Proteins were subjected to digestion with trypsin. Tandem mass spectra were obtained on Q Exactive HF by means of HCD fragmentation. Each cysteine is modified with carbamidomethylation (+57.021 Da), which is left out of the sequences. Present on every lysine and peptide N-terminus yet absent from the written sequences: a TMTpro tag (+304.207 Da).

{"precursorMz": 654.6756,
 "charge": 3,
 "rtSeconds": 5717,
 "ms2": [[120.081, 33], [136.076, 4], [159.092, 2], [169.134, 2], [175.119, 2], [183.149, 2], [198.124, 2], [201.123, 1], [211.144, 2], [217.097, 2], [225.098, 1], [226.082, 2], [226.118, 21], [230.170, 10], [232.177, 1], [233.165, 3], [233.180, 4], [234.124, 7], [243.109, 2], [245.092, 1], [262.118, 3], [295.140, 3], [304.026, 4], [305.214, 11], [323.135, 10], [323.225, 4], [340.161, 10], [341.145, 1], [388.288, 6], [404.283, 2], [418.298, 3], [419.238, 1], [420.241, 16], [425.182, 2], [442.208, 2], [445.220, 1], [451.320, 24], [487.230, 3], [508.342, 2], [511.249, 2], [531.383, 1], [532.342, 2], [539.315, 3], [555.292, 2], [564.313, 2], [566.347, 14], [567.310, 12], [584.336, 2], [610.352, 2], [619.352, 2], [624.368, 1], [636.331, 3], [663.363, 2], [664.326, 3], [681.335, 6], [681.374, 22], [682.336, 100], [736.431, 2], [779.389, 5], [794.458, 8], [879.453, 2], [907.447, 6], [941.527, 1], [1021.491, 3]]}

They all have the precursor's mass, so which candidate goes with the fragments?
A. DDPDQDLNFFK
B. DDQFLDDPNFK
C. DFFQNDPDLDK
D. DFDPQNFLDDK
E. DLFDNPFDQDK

DFDPQNFLDDK, candidate D. Matched b and y ions by option: 2 for A, 2 for B, 5 for C, 11 for D and 3 for E.

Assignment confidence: very strong, 99%
Explained peaks:
y1 +K	451.320
y2 +D	566.347
y3 +D	681.374
y4 +L	794.458
y5 +F	941.527
b1 +D	420.241
b2 +F	567.310
b3 +D	682.336
b4 +P	779.389
b5 +Q	907.447
b6 +N	1021.491
y3-H2O	663.363
b3-H2O	664.326
a2	539.315
a5	879.453
internal PQ-CO	198.124
internal PQ	226.118
internal NF-CO	234.124
internal QN	243.109
internal NF	262.118
internal PQN	340.161
internal DPQ	341.145
internal PQNF	487.230
immonium F	120.081
intact tag	305.214